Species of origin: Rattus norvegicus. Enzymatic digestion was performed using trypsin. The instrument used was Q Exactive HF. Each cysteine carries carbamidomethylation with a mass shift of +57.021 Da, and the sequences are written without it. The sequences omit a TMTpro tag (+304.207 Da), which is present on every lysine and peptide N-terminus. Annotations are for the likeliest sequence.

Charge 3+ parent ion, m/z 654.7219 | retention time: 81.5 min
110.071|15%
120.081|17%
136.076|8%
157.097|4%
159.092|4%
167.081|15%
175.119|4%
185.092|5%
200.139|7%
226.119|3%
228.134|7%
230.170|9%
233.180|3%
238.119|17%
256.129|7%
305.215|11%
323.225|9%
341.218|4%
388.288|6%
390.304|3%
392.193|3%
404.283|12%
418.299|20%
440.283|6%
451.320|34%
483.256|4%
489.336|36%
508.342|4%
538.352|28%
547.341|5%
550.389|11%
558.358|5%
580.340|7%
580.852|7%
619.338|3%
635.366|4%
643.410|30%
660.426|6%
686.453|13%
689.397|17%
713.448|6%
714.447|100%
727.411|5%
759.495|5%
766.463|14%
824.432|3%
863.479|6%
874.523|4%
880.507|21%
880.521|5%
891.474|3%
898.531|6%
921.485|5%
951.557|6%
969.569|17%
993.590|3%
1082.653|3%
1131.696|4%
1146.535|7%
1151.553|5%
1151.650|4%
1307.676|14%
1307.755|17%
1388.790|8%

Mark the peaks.
mz,ion
451.320,y(1) +K
538.352,y(2) +S
766.463,y(4) +LD
880.507,y(5) +N
993.590,y(6) +I
1151.650,y(8) +SA
418.299,b(1) +L
489.336,b(2) +A
643.410,b(4) +PG
714.447,b(5) +A
898.531,b(7) +PS
969.569,b(8) +A
1082.653,b(9) +I
635.366,y(3)-18
863.479,y(5)-17
880.521,b(7)-18
951.557,b(8)-18
390.304,a(1)
686.453,a(5)
157.097,internal PS-28
167.081,internal PS-18
185.092,internal PS
200.139,internal IN-28
226.119,internal APG
228.134,internal IN
238.119,internal APS-18
256.129,internal APS
341.218,internal INL
483.256,internal PSAIN
305.215,cleaved tag

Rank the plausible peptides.
1) LAPGAPSAINLDSK (prob. 0.99)